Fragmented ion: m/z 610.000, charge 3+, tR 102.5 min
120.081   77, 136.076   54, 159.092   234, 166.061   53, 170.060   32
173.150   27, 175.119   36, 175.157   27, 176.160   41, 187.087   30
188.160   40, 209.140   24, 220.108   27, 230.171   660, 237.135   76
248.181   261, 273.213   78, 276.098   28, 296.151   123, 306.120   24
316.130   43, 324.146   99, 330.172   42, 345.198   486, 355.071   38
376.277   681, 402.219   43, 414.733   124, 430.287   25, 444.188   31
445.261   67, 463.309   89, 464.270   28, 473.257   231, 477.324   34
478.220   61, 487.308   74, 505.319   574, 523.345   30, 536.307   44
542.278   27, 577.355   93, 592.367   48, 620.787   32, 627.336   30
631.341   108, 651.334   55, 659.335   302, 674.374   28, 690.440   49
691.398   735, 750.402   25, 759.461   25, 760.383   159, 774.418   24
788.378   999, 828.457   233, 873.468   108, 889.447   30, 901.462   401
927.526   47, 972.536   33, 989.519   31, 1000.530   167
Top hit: [TMT6plex]-N[Deamidated]GAWEIVHWEK[TMT6plex] - 99%
Monoisotopic mass: 1826.9721 Da
Bond coverage: 10 of 10
Protein match: Phospholipid-transporting ATPase IA (Atp8a1, P70704)
Residues: 140-150
Measured neutral mass: 1826.978 Da
Stretches of unproven order: none
Labelled peaks: 159.092 imm W | 209.140 internal VH-CO | 230.171 intact tag | 237.135 internal VH | 296.151 internal HW-CO | 316.130 internal WE | 324.146 internal HW | 345.198 b1 | 376.277 y1 | 402.219 b2 | 414.733 y4 2+ | 444.188 internal GAWE | 445.261 a3 | 464.270 y5 2+ | 473.257 b3 | 487.308 y2-H2O | 505.319 y2 | 631.341 a4 | 659.335 b4 | 674.374 y3-NH3 | 691.398 y3 | 760.383 a5 | 788.378 b5 | 828.457 y4 | 873.468 a6 | 901.462 b6 | 927.526 y5 | 972.536 a7 | 1000.530 b7

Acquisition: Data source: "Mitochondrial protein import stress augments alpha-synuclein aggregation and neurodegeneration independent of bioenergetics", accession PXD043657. The sample analysed here came from Mus musculus. Conditions of this sample: material: spinal cord, Triton X-100 insoluble fraction; extract: 0.5% Triton X-100 insoluble fraction. The proteins were cleaved with trypsin. What were the spectra measured on? Orbitrap Fusion Lumos.